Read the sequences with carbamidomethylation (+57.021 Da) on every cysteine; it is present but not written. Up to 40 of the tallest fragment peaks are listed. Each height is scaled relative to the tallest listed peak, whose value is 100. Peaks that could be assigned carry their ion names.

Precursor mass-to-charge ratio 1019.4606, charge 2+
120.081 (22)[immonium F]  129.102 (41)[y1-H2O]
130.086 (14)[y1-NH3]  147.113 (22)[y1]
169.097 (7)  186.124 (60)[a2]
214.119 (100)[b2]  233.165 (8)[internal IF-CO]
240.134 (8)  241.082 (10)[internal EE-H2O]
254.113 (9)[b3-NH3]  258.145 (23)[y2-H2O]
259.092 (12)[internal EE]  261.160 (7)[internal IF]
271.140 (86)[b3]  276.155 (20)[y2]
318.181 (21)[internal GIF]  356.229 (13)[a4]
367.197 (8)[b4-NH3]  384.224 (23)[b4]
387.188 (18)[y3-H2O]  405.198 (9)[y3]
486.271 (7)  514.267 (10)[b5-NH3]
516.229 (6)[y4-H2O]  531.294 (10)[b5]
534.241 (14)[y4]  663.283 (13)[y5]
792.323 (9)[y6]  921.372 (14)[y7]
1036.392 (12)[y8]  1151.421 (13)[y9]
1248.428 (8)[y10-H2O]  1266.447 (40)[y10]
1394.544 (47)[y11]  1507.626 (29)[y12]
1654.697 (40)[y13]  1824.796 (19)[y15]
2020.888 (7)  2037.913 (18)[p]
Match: NVGIFLKDDDEEEEEEK (prob. 99%)
Elemental formula: C86H132N20O37
Intensity explained: 97%
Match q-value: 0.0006
Measured neutral mass: 2036.907 Da
Order not fixed by the main ion series: N1-V2

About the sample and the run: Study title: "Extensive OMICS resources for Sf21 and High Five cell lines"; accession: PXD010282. Species in the dataset: Spodoptera frugiperda and Trichoplusia ni. The sample: strain: Sf21; material: cells; extract: tryptic peptides, high pH reversed-phase prefractionated; method: MaxQuant Andromeda peak list, HCD FTMS. Protein cleavage by trypsin. Fragments with a clear isotope pattern were recalculated as singly charged ions.